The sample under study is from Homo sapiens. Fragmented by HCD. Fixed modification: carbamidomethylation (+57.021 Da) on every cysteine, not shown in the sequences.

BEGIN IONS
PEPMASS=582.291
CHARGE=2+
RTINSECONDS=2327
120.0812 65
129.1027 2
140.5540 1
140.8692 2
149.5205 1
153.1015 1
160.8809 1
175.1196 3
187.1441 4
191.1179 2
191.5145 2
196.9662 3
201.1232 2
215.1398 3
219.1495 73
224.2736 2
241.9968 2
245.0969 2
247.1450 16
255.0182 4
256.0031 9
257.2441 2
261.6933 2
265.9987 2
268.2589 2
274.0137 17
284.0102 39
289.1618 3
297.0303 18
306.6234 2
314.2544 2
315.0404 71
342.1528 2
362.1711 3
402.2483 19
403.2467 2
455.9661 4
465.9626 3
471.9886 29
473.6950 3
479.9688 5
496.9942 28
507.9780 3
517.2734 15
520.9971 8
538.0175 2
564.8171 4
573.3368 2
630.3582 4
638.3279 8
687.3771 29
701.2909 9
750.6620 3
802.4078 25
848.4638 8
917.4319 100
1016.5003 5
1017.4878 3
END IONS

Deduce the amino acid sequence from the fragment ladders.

The neutral mass of the precursor (m/z 582.291, 2+) is 1162.567 Da.

Starting from water plus a proton (19.018), the y series reads from the C-terminus:
y1 175.1196: +156.1018 = R
y2 289.1618: +114.0422 = N
y3 402.2483: +113.0865 = L/I
y4 517.2734: +115.0251 = D
y5 630.3582: +113.0848 = L/I
y6 687.3771: +57.0189 = G
y7 802.4078: +115.0307 = D
y8 917.4319: +115.0241 = D
y9 1016.5003: +99.0684 = V
From the final y ion to the full peptide (MH+): 147.07 = F

Series: b; read from: N-terminus; start: a proton (1.007):
b2 247.1450: +246.1377 = a gap, perhaps F + V
b3 362.1711: +115.0261 = D

FVDDGIDLNR is the matched peptide, and its calculated mass is 1162.562 Da. Note that the steps do not separate L from I.

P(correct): 0.99
Peaks accounted for: y8 (917.43) | a2 (219.15) | imm. F (120.08) | y6 (687.38) | y7 (802.41) | y3 (402.25) | b2 (247.15) | y4 (517.27) | y9 (1016.50) | y5 (630.36) | y1 (175.12) | y2 (289.16) | b3 (362.17)